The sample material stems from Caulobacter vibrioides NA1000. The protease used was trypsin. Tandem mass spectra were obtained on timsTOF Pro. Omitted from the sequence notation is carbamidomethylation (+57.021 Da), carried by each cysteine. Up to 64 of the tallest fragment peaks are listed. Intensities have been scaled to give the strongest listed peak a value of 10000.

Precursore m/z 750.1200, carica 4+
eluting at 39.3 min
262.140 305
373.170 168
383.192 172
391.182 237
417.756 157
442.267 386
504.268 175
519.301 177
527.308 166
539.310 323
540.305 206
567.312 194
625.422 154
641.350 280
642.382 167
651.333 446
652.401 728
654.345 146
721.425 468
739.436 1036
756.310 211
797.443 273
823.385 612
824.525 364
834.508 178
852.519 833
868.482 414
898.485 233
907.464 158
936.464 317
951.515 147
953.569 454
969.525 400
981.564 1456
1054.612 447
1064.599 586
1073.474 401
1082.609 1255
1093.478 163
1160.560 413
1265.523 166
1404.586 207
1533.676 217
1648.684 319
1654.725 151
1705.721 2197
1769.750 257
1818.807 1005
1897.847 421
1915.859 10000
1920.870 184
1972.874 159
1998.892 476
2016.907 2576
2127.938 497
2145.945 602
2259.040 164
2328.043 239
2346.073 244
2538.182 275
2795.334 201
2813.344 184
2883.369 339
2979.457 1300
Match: IAKEPISLETPIGDEEDSHLGDFIEDK
Conf.: near certain
PTMs: none | Elemental formula: C131H205N31O49 | Bonds covered: 18 of 26 | From protein: RNA polymerase sigma factor RpoD (rpoD, P52324) | Taxon: Caulobacter vibrioides | Residues whose order the peaks leave open: I1-A2, K3-E4, P5-I6, E15-D17, S18-H19, G21-D22, D26-K27
Matched peaks:
* 262.140 = y2
* 391.182 = y3
* 504.268 = y4
* 651.333 = y5
* 823.385 = y7
* 936.464 = y8
* 1160.560 = y10
* 1533.676 = y13
* 1648.684 = y14
* 1705.721 = y15
* 1818.807 = y16
* 1915.859 = y17
* 2016.907 = y18
* 2145.945 = y19
* 1073.474 = y19(2+)
* 2259.040 = y20
* 2346.073 = y21
* 2813.344 = y25
* 442.267 = b4
* 652.401 = b6
* 739.436 = b7
* 852.519 = b8
* 981.564 = b9
* 1082.609 = b10
* 373.170 = y3-18
* 1897.847 = y17-18
* 1998.892 = y18-18
* 2127.938 = y19-18
* 2328.043 = y21-18
* 2538.182 = y23-18
* 2795.334 = y25-18
* 721.425 = b7-18
* 834.508 = b8-18
* 417.756 = b8-18(2+)
* 1064.599 = b10-18
* 824.525 = a8
* 953.569 = a9
* 1054.612 = a10
* 383.192 = internal PIGD
* 540.305 = internal PISLE
* 641.350 = internal PISLET